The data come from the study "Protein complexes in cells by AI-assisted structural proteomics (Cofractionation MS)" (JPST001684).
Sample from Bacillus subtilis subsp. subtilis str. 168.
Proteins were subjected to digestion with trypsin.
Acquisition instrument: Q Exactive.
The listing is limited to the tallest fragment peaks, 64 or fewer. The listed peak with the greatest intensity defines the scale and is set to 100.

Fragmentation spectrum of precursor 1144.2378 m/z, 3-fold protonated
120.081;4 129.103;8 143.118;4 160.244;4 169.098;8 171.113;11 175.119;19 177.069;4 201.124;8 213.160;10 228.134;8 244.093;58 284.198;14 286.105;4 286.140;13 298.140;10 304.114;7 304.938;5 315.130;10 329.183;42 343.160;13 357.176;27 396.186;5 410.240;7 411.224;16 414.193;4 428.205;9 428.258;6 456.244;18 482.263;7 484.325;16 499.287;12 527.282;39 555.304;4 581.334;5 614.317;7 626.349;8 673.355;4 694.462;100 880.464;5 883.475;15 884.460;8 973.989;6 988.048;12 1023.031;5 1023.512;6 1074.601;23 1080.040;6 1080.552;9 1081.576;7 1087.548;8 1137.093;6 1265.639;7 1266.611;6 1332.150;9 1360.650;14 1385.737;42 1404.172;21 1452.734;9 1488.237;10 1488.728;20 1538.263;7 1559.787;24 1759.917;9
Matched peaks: 175.119 y1, 484.325 y4, 694.462 y6, 1074.601 y9, 1385.737 y12, 1559.787 y13, 1759.917 y15, 880.464 y15++, 1023.031 y18++, 1080.040 y19++, 1265.639 y22++, 1452.734 y26++, 1488.237 y27++, 244.093 b3, 357.176 b4, 456.244 b5, 527.282 b6, 626.349 b7, 329.183 a4, 499.287 a6, 143.118 internal VA-CO, 171.113 internal VA, 201.124 internal TV, 213.160 internal LV, 228.134 internal IN, 284.198 internal LVA, 286.140 internal GDL, 343.160 internal DIN, 1488.728 y27++ isotope
Best candidate: AGDLVAVSGME[+14.0157]DINVGETVC[+71.0371]PVDHQDPLPVLR (prob. 0.25); AGDLVAVSGMED[+14.0157]INVGETVC[+71.0371]PVDHQDPLPVLR (prob. 0.10); other (prob. 0.65)